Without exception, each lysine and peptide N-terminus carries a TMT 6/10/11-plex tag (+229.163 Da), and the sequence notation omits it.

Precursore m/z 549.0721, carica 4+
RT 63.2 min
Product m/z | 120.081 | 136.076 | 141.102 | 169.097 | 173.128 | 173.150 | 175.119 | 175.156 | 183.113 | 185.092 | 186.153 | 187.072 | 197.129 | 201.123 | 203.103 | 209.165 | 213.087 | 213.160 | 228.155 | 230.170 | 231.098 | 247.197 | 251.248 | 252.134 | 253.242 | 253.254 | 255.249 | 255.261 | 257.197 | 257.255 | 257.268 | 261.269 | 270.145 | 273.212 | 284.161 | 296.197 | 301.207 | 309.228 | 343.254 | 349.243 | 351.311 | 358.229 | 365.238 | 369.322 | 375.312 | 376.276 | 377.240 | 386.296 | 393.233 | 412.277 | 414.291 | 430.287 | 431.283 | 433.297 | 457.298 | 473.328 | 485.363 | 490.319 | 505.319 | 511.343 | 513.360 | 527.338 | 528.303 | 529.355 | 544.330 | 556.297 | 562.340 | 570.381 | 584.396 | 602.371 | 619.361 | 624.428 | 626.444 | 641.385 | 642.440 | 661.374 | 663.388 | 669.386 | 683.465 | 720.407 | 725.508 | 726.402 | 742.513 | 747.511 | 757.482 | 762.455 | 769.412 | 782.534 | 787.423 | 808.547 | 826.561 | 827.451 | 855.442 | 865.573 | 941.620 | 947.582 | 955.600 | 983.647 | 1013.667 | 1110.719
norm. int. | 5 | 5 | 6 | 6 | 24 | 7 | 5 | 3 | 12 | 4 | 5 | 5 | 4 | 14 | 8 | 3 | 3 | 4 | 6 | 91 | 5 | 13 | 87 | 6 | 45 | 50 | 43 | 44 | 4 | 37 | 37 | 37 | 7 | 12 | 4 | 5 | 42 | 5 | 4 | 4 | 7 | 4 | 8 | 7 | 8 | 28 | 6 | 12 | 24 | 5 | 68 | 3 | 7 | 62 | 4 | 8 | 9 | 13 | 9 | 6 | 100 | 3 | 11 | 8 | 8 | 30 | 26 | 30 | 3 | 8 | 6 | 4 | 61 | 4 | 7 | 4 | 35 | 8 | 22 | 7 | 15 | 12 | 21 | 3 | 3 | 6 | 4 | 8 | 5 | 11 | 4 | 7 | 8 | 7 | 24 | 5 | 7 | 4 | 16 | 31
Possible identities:
* YYIGEIDPATVPLKR - 0.90
Molecular formula: C97[13C]8H167N21[15N]2O27 | Mass error: -0.8 ppm | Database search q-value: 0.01 | Taxon: Pisum sativum | Order not fixed by the main ion series: I6-D7, A9-V11, P12-K14
Peak identities: 136.076 -> immonium Y, 175.119 -> y1, 230.170 -> tag ion, 365.238 -> a1, 393.233 -> b1, 528.303 -> a2, 556.297 -> b2, 641.385 -> a3, 669.386 -> b3, 726.402 -> b4, 742.513 -> y4, 827.451 -> a5, 855.442 -> b5, 1013.667 -> y7, 1110.719 -> y8

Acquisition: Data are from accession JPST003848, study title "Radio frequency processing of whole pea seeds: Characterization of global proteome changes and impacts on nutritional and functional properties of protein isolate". The sample comes from Lathyrus oleraceus subsp. oleraceus. The sample: material: seed protein isolate. The digest was prepared with trypsin. Tandem mass spectra were obtained on Q Exactive.